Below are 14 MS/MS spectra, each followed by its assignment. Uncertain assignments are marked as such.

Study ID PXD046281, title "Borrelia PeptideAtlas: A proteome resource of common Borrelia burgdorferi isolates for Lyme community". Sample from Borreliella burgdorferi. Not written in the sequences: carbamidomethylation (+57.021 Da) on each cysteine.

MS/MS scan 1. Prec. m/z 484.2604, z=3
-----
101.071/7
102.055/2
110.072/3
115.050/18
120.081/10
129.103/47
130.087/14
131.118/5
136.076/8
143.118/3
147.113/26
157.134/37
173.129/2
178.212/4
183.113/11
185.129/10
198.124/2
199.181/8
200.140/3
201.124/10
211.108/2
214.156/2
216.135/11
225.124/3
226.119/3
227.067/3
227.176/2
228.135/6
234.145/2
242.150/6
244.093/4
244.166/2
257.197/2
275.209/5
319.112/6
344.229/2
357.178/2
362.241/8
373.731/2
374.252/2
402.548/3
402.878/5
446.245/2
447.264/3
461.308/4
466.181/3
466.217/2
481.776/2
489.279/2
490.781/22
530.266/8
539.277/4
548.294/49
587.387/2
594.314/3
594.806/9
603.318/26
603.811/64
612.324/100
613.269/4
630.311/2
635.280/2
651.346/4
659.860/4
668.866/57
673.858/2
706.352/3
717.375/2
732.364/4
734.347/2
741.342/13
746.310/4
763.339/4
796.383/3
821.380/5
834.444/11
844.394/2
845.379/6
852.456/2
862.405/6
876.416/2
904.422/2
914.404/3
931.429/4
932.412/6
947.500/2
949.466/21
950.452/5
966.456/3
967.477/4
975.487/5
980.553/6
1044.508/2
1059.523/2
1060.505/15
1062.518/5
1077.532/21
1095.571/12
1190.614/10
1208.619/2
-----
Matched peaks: 147.11 is y1 +K; 275.21 is y2 +K; 362.24 is y3 +S; 461.31 is y4 +V; 373.73 is y6^2+ +RE; 447.26 is y7^2+ +F; 980.55 is y8 +S; 490.78 is y8^2+; 1095.57 is y9 +D; 548.29 is y9^2+; 612.32 is y10^2+ +Q; 668.87 is y11^2+ +L; 446.25 is y11^3+; 129.10 is y1-H2O; 130.09 is y1-NH3; 257.20 is y2-H2O; 344.23 is y3-H2O; 481.78 is y8-H2O^2+; 603.32 is y10-H2O^2+; 603.81 is y10-NH3^2+; 659.86 is y11-H2O^2+; 198.12 is int(SK-H2O); 214.16 is int(LQ-CO); 216.14 is int(SK); 242.15 is int(LQ); 244.09 is int(QD); 357.18 is int(LQD); 101.07 is Q immonium; 102.06 is E immonium; 120.08 is F immonium
What it could be:
* [+42.0106]-ALQDSFREVSKK with an M+1 precursor, probability 0.99
Mods: acetylation on the N-terminus | Explained intensity: 56% | Bond coverage: 10 of 11

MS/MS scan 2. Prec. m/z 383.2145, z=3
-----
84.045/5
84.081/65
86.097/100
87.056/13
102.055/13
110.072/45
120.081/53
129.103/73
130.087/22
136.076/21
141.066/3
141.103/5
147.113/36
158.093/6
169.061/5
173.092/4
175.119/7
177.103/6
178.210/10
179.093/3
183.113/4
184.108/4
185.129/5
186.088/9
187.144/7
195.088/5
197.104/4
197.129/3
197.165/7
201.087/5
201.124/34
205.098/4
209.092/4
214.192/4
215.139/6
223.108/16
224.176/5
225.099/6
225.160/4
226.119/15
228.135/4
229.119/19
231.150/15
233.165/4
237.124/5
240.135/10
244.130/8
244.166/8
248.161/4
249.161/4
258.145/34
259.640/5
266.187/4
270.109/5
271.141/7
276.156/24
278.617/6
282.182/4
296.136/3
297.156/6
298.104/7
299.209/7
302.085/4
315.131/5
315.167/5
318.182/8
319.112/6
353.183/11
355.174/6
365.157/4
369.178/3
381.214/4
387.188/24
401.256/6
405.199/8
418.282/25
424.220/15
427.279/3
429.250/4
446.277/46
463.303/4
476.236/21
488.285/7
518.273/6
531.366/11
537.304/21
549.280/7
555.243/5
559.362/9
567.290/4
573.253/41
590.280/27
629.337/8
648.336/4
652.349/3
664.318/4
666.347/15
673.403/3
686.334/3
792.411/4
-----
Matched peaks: 175.12 is y1 +R; 244.13 is b2 +KN[+0.9840]; 315.17 is b3 +A; 573.25 is b5 +EE; 686.33 is b6 +L; 387.19 is b7^2+ +S; 226.12 is b2-H2O; 297.16 is b3-H2O; 555.24 is b5-H2O; 278.62 is b5-NH3^2+; 84.05 is E-H2O immonium; 84.08 is K-NH3 immonium; 86.10 is L/I immonium; 102.06 is E immonium
What it could be:
* KN[+0.9840]AEELSKAR with an M+1 precursor, probability 0.80
* KNAEELSKAR with an M+2 precursor, probability 0.05
The 1 Da shift has two readings: isotope or deamidation.

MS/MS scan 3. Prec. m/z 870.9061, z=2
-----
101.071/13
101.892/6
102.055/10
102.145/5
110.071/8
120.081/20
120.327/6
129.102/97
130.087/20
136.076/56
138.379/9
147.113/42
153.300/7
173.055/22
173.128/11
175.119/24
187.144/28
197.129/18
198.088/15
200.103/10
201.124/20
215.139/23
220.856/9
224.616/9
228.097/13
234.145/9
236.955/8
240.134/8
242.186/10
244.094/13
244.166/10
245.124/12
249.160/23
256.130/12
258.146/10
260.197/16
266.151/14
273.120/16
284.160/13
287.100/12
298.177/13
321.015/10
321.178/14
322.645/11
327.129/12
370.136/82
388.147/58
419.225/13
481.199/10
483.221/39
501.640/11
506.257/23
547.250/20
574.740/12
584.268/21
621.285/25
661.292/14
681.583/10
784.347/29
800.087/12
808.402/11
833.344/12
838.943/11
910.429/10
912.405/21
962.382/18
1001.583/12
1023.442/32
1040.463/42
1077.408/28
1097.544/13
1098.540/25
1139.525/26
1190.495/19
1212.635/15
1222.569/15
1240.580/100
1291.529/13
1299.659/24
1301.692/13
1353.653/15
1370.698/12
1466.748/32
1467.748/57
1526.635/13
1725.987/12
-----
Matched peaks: 147.11 is y1 +K; 419.23 is y4 +NGT; 506.26 is y5 +S; 621.29 is y6 +D; 784.35 is y7 +Y; 912.41 is y8 +Q; 1040.46 is y9 +Q; 1139.53 is y10 +V; 1240.58 is y11 +T; 1353.65 is y12 +I; 129.10 is y1-H2O; 130.09 is y1-NH3; 1023.44 is y9-NH3; 1222.57 is y11-H2O; 273.12 is int(NGT); 101.07 is Q immonium; 102.06 is E immonium; 136.08 is Y immonium
What it could be:
* [+42.0106]-EN[+0.9840]TITVQQYDSNGTK, probability 0.99
Mods: acetylation on the N-terminus and deamidation on N2 | Explained intensity: 34% | Bond coverage: 10 of 14

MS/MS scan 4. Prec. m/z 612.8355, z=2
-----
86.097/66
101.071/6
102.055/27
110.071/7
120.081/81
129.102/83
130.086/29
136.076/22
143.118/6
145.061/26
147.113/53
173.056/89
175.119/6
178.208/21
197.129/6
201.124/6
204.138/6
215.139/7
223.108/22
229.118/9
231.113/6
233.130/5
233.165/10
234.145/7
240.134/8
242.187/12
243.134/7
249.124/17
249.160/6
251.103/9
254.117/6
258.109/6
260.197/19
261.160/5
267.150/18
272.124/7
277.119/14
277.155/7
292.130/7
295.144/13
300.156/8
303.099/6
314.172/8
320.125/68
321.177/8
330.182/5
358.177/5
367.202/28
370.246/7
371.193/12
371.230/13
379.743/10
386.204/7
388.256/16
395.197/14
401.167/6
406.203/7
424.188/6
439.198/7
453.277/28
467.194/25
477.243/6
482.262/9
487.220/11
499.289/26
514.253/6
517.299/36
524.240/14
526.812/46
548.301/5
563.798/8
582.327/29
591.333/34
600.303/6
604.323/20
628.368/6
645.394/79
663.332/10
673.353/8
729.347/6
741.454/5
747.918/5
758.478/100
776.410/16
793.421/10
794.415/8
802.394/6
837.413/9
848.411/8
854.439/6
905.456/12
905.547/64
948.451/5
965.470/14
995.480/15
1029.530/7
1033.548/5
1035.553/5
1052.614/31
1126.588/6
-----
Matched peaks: 147.11 is y1 +K; 260.20 is y2 +L; 388.26 is y3 +Q; 517.30 is y4 +E; 645.39 is y5 +K; 758.48 is y6 +L; 379.74 is y6^2+; 905.55 is y7 +F; 453.28 is y7^2+; 1052.61 is y8 +F; 526.81 is y8^2+; 129.10 is y1-H2O; 130.09 is y1-NH3; 242.19 is y2-H2O; 370.25 is y3-H2O; 371.23 is y3-NH3; 499.29 is y4-H2O; 628.37 is y5-NH3; 741.45 is y6-NH3; 233.17 is int(FL-CO); 258.11 is int(EQ); 261.16 is int(FL); 267.15 is int(FF-CO); 295.14 is int(FF); 371.19 is int(EQL); 386.20 is int(KEQ); 86.10 is L/I immonium; 101.07 is Q immonium; 102.06 is E immonium; 120.08 is F immonium
What it could be:
* [+42.0106]-EFFLKEQLK with an M+1 precursor, probability 0.90
Mods: acetylation on the N-terminus | Explained intensity: 52% | Bond coverage: 8 of 8

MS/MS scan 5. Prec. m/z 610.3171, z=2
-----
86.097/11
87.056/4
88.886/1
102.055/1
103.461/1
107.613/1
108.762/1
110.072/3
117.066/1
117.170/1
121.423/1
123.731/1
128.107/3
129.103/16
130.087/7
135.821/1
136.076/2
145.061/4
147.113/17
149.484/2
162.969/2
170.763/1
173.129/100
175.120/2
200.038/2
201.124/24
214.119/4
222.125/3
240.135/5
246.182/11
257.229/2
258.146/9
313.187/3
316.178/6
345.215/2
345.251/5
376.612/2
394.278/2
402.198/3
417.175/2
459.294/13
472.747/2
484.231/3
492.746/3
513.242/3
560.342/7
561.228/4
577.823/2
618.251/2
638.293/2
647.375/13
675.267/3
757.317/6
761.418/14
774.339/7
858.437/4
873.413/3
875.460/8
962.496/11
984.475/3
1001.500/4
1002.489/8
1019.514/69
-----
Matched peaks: none
What it could be: no peptide assigned

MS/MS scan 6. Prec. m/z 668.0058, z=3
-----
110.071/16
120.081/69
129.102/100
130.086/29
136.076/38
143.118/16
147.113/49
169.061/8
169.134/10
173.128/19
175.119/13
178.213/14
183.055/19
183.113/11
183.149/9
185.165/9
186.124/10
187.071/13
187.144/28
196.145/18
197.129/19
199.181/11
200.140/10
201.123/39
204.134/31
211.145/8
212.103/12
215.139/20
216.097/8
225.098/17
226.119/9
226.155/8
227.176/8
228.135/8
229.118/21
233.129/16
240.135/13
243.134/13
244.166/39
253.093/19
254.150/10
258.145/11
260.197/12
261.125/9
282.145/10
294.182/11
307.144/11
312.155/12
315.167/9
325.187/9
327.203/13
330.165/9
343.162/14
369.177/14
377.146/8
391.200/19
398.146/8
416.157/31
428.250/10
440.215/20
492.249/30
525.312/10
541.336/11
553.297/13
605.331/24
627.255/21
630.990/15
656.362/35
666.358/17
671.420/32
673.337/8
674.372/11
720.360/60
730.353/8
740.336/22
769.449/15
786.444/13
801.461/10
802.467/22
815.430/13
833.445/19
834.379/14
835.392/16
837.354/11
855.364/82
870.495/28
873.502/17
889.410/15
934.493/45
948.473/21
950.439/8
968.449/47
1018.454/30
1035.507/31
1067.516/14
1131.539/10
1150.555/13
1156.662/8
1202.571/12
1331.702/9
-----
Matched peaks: 147.11 is y1 +K; 244.17 is y2 +P; 391.20 is y3 +M[+15.9949]; 492.25 is y4 +T; 605.33 is y5 +I; 720.36 is y6 +D; 833.45 is y7 +L; 934.49 is y8 +T; 253.09 is b2 +N[+0.9840]H; 416.16 is b3 +Y; 627.26 is b5 +PN; 740.34 is b6 +I; 855.36 is b7 +D; 968.45 is b8 +I; 1067.52 is b9 +V; 129.10 is y1-H2O; 130.09 is y1-NH3; 226.16 is y2-H2O; 327.20 is y3-CH4SO; 428.25 is y4-CH4SO; 541.34 is y5-CH4SO; 656.36 is y6-CH4SO; 769.45 is y7-CH4SO; 815.43 is y7-H2O; 870.50 is y8-CH4SO; 398.15 is b3-H2O; 837.35 is b7-H2O; 950.44 is b8-H2O; 1150.56 is b10-H2O; 225.10 is a2; 312.16 is int(TLD-H2O); 325.19 is int(PNI); 330.17 is int(TLD); 343.16 is int(NID); 440.22 is int(PNID); 553.30 is int(PNIDI); 110.07 is H immonium; 136.08 is Y immonium
What it could be:
* N[+0.9840]HYPNIDIVTLDITM[+15.9949]PK with an M+1 precursor, probability 0.99
Mods: deamidation on N1 and oxidation on M15 | Explained intensity: 51% | Bond coverage: 14 of 16

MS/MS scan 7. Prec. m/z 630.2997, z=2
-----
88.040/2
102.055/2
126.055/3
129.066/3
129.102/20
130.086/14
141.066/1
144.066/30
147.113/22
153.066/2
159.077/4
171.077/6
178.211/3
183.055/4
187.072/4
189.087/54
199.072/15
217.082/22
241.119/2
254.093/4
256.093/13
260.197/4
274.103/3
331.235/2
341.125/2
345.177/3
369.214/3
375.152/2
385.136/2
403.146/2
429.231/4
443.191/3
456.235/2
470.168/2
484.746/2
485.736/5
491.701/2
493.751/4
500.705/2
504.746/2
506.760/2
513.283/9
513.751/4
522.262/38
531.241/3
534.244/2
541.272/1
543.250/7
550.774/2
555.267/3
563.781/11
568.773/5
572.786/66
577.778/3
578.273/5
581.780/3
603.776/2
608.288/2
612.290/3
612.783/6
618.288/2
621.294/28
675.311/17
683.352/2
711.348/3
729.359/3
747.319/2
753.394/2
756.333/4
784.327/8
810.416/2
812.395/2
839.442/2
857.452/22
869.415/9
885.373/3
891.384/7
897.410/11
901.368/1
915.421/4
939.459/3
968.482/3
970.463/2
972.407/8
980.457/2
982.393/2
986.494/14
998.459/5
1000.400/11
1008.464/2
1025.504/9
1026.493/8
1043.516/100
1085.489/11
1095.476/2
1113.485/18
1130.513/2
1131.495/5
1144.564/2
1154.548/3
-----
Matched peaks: none
What it could be: unidentified

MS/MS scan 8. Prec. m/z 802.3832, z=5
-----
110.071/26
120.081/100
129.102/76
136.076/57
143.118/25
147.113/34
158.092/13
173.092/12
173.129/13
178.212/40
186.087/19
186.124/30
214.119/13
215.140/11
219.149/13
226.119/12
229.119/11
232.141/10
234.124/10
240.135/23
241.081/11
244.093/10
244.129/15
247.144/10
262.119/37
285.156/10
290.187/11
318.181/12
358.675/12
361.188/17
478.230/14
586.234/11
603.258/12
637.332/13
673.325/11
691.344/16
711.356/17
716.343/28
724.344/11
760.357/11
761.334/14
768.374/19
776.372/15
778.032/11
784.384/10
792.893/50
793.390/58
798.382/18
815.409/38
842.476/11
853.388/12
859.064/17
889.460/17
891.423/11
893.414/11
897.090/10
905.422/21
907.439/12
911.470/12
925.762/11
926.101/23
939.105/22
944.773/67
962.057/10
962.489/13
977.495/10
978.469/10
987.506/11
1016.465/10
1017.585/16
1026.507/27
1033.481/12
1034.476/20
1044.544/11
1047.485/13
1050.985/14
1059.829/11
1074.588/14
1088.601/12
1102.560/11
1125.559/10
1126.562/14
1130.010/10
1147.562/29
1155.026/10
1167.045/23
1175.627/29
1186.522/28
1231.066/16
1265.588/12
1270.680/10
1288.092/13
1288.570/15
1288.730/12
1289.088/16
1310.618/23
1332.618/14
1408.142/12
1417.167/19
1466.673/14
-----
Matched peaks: 147.11 is y1 +K; 637.33 is y6; 768.37 is y7 +M; 905.42 is y8 +H; 1034.48 is y9 +E; 1147.56 is y10 +L; 1310.62 is y11 +Y; 724.34 is y12^2+ +H; 778.03 is y20^3+; 1231.07 is y21^2+ +E; 1288.09 is y22^2+ +N; 859.06 is y22^3+; 925.76 is y24^3+ +SL; 944.77 is y25^3+ +G; 186.09 is b2 +NA; 285.16 is b3 +V; 603.26 is b6 +NM[+15.9949]G; 716.34 is b7 +I; 815.41 is b8 +V; 962.49 is b9 +F; 129.10 is y1-H2O; 1016.47 is y9-H2O; 1408.14 is y25-NH3^2+; 586.23 is b6-NH3; 798.38 is b8-NH3; 158.09 is a2; 226.12 is int(VGS-H2O); 244.13 is int(VGS); 361.19 is int(VFN); 110.07 is H immonium; 120.08 is F immonium; 136.08 is Y immonium; 926.10 is y24^3+ iso1
What it could be:
* NAVNM[+15.9949]GIVFNVGSLNEEDNERGIAHYLEHMAFNGTK with an M+1 precursor, probability 0.60
* NAVNM[+15.9949]GIVFNVGSLN[+0.9840]EEDNERGIAHYLEHMAFNGTK, probability 0.15
* NAVNM[+15.9949]GIVFNVGSLNEEDN[+0.9840]ERGIAHYLEHMAFNGTK, probability 0.10

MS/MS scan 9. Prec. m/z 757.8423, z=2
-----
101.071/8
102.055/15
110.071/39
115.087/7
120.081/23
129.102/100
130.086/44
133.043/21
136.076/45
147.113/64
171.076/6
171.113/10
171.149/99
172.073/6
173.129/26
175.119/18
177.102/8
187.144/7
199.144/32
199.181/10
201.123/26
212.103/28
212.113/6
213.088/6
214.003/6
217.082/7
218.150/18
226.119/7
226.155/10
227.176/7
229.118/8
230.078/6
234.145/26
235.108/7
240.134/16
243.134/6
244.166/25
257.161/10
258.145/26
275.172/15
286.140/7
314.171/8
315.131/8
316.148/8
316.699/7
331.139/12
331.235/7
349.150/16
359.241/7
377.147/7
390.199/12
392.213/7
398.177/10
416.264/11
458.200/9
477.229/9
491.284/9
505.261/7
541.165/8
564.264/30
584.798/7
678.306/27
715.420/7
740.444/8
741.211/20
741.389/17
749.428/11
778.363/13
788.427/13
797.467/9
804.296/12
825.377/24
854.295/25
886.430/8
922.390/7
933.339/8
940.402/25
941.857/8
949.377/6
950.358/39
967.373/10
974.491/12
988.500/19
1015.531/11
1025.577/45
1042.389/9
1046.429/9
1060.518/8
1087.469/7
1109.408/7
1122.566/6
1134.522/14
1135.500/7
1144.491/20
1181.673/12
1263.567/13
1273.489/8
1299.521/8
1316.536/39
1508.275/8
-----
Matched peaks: 147.11 is y1 +K; 275.17 is y2 +Q; 390.20 is y3 +D; 477.23 is y4 +S; 564.26 is y5 +S; 678.31 is y6 +N; 825.38 is y7 +F; 940.40 is y8 +D; 1087.47 is y9 +F; 1144.49 is y10 +G; 1316.54 is y12 +GN[+0.9840]; 199.14 is b2 +VV; 129.10 is y1-H2O; 130.09 is y1-NH3; 257.16 is y2-H2O; 258.15 is y2-NH3; 922.39 is y8-H2O; 1299.52 is y12-NH3; 171.15 is a2; 230.08 is int(GN[+0.9840]G); 331.14 is int(FNS-H2O); 349.15 is int(FNS); 377.15 is int(DFN); 101.07 is Q immonium; 120.08 is F immonium
What it could be:
* VVGN[+0.9840]GFDFNSSDQK, probability 0.99
Mods: deamidation on N4 | Explained intensity: 41% | Bond coverage: 11 of 13

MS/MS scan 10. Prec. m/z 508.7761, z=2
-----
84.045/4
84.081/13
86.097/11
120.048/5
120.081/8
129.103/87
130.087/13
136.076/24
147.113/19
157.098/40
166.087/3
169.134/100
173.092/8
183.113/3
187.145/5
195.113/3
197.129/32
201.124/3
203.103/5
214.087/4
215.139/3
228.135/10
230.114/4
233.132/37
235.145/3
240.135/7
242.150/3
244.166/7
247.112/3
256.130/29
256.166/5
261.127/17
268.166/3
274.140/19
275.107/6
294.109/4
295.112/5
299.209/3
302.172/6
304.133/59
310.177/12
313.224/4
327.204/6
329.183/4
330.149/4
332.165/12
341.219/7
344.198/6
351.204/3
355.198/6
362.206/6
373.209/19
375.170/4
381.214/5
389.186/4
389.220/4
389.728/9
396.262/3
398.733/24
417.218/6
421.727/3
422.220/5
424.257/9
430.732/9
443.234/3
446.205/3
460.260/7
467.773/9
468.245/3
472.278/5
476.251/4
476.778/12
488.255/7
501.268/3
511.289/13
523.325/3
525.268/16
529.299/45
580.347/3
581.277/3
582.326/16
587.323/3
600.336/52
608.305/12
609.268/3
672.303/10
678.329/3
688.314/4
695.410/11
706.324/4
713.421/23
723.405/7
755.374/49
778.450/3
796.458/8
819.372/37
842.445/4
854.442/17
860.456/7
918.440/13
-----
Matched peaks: none
What it could be: unidentified

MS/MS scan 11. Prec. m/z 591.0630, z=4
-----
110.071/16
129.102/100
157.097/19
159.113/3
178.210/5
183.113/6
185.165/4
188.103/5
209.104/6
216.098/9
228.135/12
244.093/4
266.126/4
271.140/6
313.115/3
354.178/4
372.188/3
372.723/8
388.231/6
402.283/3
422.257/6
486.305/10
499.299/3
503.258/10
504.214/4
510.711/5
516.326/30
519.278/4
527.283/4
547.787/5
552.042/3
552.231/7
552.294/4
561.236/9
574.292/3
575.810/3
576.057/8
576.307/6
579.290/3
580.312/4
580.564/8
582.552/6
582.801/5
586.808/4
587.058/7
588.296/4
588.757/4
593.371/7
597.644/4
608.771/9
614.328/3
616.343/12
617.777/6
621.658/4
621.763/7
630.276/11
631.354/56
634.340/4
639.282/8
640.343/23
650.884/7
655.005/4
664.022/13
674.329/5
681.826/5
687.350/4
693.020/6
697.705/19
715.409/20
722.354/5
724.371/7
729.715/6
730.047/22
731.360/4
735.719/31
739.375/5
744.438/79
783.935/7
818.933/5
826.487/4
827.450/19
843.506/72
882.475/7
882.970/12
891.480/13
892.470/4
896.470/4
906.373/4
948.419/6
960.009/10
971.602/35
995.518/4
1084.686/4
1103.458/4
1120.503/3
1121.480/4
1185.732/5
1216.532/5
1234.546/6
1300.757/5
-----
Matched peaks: 402.28 is y3 +VRK; 516.33 is y4 +N; 631.35 is y5 +D; 744.44 is y6 +I; 372.72 is y6^2+; 843.51 is y7 +V; 422.26 is y7^2+; 971.60 is y8 +K; 486.31 is y8^2+; 1084.69 is y9 +I; 1185.73 is y10 +T; 593.37 is y10^2+; 1300.76 is y11 +D; 650.88 is y11^2+; 715.41 is y12^2+ +E; 783.94 is y13^2+ +H; 827.45 is y14^2+ +S; 891.48 is y15^2+ +Q; 960.01 is y16^2+ +H; 640.34 is y16^3+; 664.02 is y17^3+ +A; 697.71 is y18^3+ +T; 735.72 is y19^3+ +N; 552.04 is y19^4+; 579.29 is b5; 354.18 is b6^2+ +Q; 129.10 is y1-H2O; 499.30 is y4-NH3; 614.33 is y5-NH3; 826.49 is y7-NH3; 818.93 is y14-NH3^2+; 882.48 is y15-H2O^2+; 882.97 is y15-NH3^2+; 630.28 is b11-NH3^2+; 188.10 is int(NT-CO); 209.10 is int(AH); 216.10 is int(NT); 266.13 is int(HQ); 110.07 is H immonium; 552.29 is y19^4+ iso1
What it could be:
* [+42.0106]-LNTAHQSHEDTIKVIDNVRK with an M+1 precursor, probability 0.70
* [+42.0106]-LN[+0.9840]TAHQSHEDTIKVIDNVRK, probability 0.25
The 1 Da shift has two readings: isotope or deamidation.

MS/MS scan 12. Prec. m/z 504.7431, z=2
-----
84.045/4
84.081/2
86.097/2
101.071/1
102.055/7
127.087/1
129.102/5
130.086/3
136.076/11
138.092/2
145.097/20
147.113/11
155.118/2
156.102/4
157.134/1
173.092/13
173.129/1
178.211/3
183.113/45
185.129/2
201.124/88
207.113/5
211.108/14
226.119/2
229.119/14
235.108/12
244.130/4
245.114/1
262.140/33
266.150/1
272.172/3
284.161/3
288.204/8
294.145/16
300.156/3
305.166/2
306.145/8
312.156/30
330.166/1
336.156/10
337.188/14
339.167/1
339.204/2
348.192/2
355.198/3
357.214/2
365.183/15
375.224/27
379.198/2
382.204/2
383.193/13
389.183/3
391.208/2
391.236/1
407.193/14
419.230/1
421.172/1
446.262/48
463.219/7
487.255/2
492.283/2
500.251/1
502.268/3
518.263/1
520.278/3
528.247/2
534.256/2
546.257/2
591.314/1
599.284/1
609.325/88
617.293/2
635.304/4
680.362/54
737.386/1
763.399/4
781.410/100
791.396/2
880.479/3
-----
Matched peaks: 262.14 is y2 +KN[+0.9840]; 375.22 is y3 +I; 446.26 is y4 +A; 609.33 is y5 +Y; 305.17 is y5^2+; 156.10 is b1 +[+42.0106]-I; 244.13 is y2-H2O; 245.11 is y2-NH3; 357.21 is y3-H2O; 348.19 is int(YAI); 463.22 is int(N[+0.9840]YAI); 84.05 is E-H2O immonium; 84.08 is K-NH3 immonium; 86.10 is L/I immonium; 102.06 is E immonium; 136.08 is Y immonium
What it could be:
* [+42.0106]-IEN[+0.9840]YAIKN[+0.9840], probability 0.90
Mods: acetylation on the N-terminus, deamidation on N3 and deamidation on N8 | Explained intensity: 29% | Bond coverage: 5 of 7

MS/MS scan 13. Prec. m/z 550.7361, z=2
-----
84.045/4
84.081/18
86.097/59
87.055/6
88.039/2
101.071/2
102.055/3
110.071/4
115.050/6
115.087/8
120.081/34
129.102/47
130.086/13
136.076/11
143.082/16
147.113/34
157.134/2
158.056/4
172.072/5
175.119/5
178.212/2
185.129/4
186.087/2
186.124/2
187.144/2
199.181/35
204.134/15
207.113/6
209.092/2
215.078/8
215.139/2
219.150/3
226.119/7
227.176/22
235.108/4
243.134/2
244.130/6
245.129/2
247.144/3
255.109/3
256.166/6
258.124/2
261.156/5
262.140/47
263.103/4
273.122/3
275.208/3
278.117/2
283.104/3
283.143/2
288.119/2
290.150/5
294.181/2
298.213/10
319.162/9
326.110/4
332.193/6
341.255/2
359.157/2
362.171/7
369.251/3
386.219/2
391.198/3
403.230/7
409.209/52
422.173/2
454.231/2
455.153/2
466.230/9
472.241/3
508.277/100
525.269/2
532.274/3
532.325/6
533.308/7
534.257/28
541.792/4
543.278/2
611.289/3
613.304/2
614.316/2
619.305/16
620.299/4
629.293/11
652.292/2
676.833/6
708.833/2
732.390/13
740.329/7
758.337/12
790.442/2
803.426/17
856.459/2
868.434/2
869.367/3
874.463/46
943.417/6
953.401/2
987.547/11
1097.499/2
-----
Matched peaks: 147.11 is y1 +K; 204.13 is y2 +G; 319.16 is y3 +D; 466.23 is y4 +F; 629.29 is y5 +Y; 758.34 is y6 +E; 943.42 is y8 +GQ; 129.10 is y1-H2O; 130.09 is y1-NH3; 186.12 is y2-H2O; 611.29 is y5-H2O; 740.33 is y6-H2O; 869.37 is y7-NH3; 84.05 is E-H2O immonium; 84.08 is K-NH3 immonium; 88.04 is D immonium; 101.07 is Q immonium; 102.06 is E immonium; 120.08 is F immonium; 136.08 is Y immonium
What it could be:
* [+42.0106]-N[+0.9840]GQEYFDGK, probability 0.45
* [+42.0106]-NGQEYFDGK with an M+1 precursor, probability 0.45
The 1 Da shift has two readings: isotope or deamidation.

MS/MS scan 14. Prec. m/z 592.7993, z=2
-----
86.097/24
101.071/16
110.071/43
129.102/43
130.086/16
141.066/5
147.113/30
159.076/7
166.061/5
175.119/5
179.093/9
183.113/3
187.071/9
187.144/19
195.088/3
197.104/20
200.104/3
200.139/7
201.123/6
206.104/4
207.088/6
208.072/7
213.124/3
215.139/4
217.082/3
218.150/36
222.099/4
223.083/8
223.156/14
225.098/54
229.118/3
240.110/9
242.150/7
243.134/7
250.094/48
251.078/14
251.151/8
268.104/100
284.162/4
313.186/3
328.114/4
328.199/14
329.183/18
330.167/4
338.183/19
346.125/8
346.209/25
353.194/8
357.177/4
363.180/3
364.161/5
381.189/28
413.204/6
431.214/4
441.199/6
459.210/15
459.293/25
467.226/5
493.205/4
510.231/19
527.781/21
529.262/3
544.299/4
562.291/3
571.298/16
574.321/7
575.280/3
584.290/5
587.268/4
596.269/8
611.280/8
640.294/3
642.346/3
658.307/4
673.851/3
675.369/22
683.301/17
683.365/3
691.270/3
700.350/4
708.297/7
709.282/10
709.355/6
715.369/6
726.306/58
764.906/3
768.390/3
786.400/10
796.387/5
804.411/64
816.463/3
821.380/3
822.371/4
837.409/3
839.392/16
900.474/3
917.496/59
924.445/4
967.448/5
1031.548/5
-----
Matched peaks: 147.11 is y1 +K; 218.15 is y2 +A; 346.21 is y3 +Q; 459.29 is y4 +I; 574.32 is y5 +D; 675.37 is y6 +T; 804.41 is y7 +E; 917.50 is y8 +I; 527.78 is y9^2+ +H; 129.10 is y1-H2O; 130.09 is y1-NH3; 200.14 is y2-H2O; 201.12 is y2-NH3; 328.20 is y3-H2O; 329.18 is y3-NH3; 786.40 is y7-H2O; 900.47 is y8-NH3; 313.19 is int(IQA); 328.11 is int(ETD-H2O); 330.17 is int(TDI); 346.13 is int(ETD); 357.18 is int(DIQ); 459.21 is int(IETD); 86.10 is L/I immonium; 101.07 is Q immonium; 110.07 is H immonium
What it could be:
* [+42.0106]-SHIETDIQAK with an M+1 precursor, probability 0.99
Mods: acetylation on the N-terminus | Explained intensity: 42% | Bond coverage: 9 of 9